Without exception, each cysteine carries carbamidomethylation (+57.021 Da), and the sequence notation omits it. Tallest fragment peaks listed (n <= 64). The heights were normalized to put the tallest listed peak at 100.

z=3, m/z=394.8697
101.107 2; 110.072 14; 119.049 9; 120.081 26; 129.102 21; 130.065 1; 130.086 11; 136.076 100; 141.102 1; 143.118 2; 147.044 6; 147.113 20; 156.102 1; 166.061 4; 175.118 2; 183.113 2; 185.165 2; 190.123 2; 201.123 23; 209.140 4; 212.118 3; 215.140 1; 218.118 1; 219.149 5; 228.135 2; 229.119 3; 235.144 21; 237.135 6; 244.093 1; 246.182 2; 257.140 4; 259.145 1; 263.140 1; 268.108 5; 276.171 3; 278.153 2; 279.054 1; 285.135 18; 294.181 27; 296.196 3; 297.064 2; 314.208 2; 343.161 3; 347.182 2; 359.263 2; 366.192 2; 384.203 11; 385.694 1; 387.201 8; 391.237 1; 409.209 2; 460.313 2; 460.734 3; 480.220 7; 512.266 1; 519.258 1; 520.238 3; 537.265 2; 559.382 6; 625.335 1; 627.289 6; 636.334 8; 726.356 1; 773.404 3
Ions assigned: [(147.113, "y1 +K"), (294.181, "y2 +F"), (409.209, "y3 +D"), (537.265, "y4 +Q"), (636.334, "y5 +V"), (387.201, "y6^2 +H"), (460.734, "y7^2 +F"), (263.140, "b2 +YV"), (129.102, "y1-18"), (130.086, "y1-17"), (276.171, "y2-18"), (519.258, "y4-18"), (520.238, "y4-17"), (235.144, "a2"), (209.140, "int. HV-28"), (228.135, "int. VQ"), (237.135, "int. HV"), (244.093, "int. QD"), (257.140, "int. FH-28"), (285.135, "int. FH"), (343.161, "int. VQD"), (384.203, "int. VFH"), (480.220, "int. HVQD"), (101.107, "K immonium"), (110.072, "H immonium"), (120.081, "F immonium"), (136.076, "Y immonium")]
Match: YVFHVQDFK
Est. probability: 99%
Competing matches: -
Mods: none | Molecular formula: C58H79N13O14 | Calculated monoisotopic mass: 1181.5869 Da | Error: +0.3 ppm | Intensity explained: 74% | Bonds covered: 7 of 8 | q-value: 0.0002 | Stretches of unproven order: Y1-V2

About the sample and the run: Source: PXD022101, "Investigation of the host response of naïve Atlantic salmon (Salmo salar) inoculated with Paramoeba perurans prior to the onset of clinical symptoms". Sample from Salmo salar. Experimental condition: material: blood serum. The peptides come from proteins digested with trypsin. Instrument used: Q Exactive. Fragmentation used: HCD.